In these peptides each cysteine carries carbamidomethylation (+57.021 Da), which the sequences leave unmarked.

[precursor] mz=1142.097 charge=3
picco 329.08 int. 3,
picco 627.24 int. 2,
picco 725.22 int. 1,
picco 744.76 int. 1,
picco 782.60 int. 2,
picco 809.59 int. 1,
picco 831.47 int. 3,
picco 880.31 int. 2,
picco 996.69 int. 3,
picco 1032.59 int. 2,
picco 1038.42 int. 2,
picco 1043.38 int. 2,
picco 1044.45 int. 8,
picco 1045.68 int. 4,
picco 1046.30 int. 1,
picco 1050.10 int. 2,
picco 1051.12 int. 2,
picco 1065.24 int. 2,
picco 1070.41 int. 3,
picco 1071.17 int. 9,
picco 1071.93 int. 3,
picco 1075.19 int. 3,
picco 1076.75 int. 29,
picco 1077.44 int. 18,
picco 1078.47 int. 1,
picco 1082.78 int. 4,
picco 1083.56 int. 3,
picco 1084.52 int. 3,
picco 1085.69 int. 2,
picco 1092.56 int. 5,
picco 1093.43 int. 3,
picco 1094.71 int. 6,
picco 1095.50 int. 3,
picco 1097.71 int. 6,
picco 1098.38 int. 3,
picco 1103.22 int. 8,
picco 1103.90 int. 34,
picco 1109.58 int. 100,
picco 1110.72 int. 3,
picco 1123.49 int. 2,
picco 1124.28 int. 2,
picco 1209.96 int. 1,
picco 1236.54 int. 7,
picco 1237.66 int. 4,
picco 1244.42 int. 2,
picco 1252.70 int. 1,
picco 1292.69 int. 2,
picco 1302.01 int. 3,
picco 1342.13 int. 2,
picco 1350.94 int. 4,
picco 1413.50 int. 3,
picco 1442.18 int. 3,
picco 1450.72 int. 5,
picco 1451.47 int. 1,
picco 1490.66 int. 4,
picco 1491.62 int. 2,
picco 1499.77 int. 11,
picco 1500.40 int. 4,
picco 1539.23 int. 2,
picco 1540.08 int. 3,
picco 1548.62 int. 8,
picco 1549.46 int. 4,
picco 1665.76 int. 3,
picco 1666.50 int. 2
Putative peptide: LSLQHTQQNADGQEDGES[Phospho]ERNS[Phospho]DGS[Phospho]GDPGR (0.80); else another sequence or form (0.20)
Measured neutral mass: 3423.269 Da
Annotated peaks:
1109.58 → prec-H3PO4(3+)
1499.77 → b(27)-H3PO4(2+)
1548.62 → b(27)(2+)
1103.22 → y(10)-H2O or y(20)-H3PO4(2+)
1236.54 → b(11)
1094.71 → y(19)(2+)
1237.66 → b(11) 13C
329.08 → y(3)
1302.01 → b(23)-H3PO4(2+)
1665.76 → b(15)
1442.18 → b(26)-H3PO4(2+)
831.47 → y(15)-H3PO4(2+)
1413.50 → b(25)-H3PO4(2+)
627.24 → y(7)-H3PO4
725.22 → y(7)

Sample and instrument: This sample is of Mus musculus origin. Digestion protease: trypsin. The instrument in this experiment was LTQ Orbitrap Elite; ions were fragmented by CID. MS2 resolution: low (0.5 m/z tolerance).